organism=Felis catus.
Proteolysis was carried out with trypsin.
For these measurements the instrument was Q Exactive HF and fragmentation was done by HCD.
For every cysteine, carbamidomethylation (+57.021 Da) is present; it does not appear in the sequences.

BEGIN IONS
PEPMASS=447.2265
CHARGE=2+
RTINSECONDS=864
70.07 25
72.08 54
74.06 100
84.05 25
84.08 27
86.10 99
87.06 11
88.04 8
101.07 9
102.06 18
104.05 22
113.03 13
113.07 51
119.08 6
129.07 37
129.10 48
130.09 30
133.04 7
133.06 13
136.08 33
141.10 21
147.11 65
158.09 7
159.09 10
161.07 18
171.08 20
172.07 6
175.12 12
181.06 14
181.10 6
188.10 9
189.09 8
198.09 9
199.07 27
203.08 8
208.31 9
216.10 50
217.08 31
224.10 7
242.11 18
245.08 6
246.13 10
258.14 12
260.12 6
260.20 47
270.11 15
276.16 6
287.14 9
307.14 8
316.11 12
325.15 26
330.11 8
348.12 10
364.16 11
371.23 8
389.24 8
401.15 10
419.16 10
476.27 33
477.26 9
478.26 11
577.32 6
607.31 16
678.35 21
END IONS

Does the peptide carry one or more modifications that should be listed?
No modification to report.

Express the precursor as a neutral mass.
Evaluating 2 × (m/z − 1.00728) gives 892.438 Da.

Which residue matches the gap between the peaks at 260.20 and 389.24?
Observed 129.04, residue mass 129.04, matched to glutamate (E).

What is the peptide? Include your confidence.
TNAMSEIK 0.99

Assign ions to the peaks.
74.06 = a1 | 84.05 = immonium E-H2O | 84.08 = immonium K-NH3 | 86.10 = immonium L/I | 87.06 = immonium N | 102.06 = immonium E | 104.05 = immonium M | 129.10 = y1-H2O | 130.09 = y1-NH3 | 147.11 = y1 | 188.10 = a2 | 189.09 = internal SE-CO | 198.09 = b2-H2O | 199.07 = b2-NH3 | 203.08 = internal AM | 216.10 = b2 | 217.08 = internal SE | 260.20 = y2 | 270.11 = b3-NH3 | 287.14 = b3 | 330.11 = internal MSE-H2O | 348.12 = internal MSE | 371.23 = y3-H2O | 389.24 = y3 | 401.15 = b4-NH3 | 419.16 = internal AMSE | 476.27 = y4 | 607.31 = y5 | 678.35 = y6

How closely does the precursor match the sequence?
Against the calculated m/z of 447.2235, the error is +6.7 ppm.

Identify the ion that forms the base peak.
For m/z 74.06, the assignment is a1: the first residue (T), charge 1+, minus CO.

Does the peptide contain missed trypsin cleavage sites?
The peptide contains none.

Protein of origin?
Drebrin like (A0ABI7X5Z9), residues 270 to 277; number of other genes with the same peptide: 7.